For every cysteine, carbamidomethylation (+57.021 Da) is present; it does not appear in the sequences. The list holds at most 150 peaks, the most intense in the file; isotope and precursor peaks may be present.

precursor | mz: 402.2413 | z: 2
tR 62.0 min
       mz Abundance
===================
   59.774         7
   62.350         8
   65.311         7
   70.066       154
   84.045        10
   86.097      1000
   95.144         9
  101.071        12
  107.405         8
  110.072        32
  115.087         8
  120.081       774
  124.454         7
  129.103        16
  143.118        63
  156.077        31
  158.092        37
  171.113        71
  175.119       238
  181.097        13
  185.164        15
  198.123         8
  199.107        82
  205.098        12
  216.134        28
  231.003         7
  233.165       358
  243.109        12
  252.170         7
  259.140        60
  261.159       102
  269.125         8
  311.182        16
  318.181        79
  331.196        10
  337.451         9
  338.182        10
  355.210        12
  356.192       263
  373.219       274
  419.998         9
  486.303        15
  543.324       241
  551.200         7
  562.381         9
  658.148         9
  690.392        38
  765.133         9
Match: LFGIPTR
ID confidence: 0.99
Modifications: none | Chemical formula: C38H62N10O9 | Monoisotopic mass: 802.4701 Da | Explained intensity: 92% | Backbone bonds with an ion: 5 of 6 | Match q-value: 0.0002 | Protein match: Protoplast secreted protein 2 (PST2, Q12335) | Protein positions: 73-79 | Precursor neutral mass: 802.468 Da | Termini: one end was not made by the enzyme | Stretches of unproven order: P5-T6
Fragment ions: {"70.066": "imm(P)", "86.097": "imm(L/I)", "120.081": "imm(F)", "143.118": "internal-GI-CO", "158.092": "y1-NH3", "171.113": "internal-GI", "175.119": "y1", "181.097": "internal-PT-H2O", "199.107": "internal-PT", "205.098": "internal-FG", "233.165": "a2", "259.140": "y2-NH3", "261.159": "b2", "318.181": "b3", "355.210": "y3-H2O", "356.192": "y3-NH3", "373.219": "y3", "486.303": "y4", "543.324": "y5", "690.392": "y6"}

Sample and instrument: Species: Saccharomyces cerevisiae. The sample: medium: YPD. Digestion enzyme: trypsin. MS used: Q Exactive HF.